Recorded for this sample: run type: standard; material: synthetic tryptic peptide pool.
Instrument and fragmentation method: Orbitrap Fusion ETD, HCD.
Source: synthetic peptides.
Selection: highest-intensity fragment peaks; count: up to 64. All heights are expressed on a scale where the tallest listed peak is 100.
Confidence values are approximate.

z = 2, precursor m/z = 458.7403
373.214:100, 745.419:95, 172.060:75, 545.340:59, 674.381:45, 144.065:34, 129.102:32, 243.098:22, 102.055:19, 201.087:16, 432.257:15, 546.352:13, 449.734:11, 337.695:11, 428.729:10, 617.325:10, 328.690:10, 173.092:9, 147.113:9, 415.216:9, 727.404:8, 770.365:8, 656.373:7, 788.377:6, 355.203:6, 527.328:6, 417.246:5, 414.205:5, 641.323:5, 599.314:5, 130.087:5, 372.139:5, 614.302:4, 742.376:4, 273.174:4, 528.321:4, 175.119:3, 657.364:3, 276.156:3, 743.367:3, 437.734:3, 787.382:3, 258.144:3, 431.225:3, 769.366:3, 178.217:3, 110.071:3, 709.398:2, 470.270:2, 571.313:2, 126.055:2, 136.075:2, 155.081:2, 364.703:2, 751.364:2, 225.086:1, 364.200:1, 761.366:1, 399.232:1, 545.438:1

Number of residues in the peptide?
Residues: 7.

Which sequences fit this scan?
1) (+42.01)-EAELREK (0.90)

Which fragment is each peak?
102.055 imm. E, 129.102 y1-H2O, 130.087 y1-NH3, 144.065 a1, 147.113 y1, 172.060 b1, 173.092 internal AE-CO, 201.087 internal AE, 225.086 b2-H2O, 243.098 b2, 258.144 y2-H2O, 273.174 y4++, 276.156 y2, 328.690 y5-H2O++, 337.695 y5++, 364.703 y6-NH3++, 372.139 b3, 373.214 y6++, 399.232 internal ELR, 432.257 y3, 449.734 precursor-H2O++, 470.270 internal AELR, 527.328 y4-H2O, 545.340 y4, 641.323 b5, 656.373 y5-H2O, 674.381 y5, 727.404 y6-H2O, 742.376 a6, 745.419 y6, 770.365 b6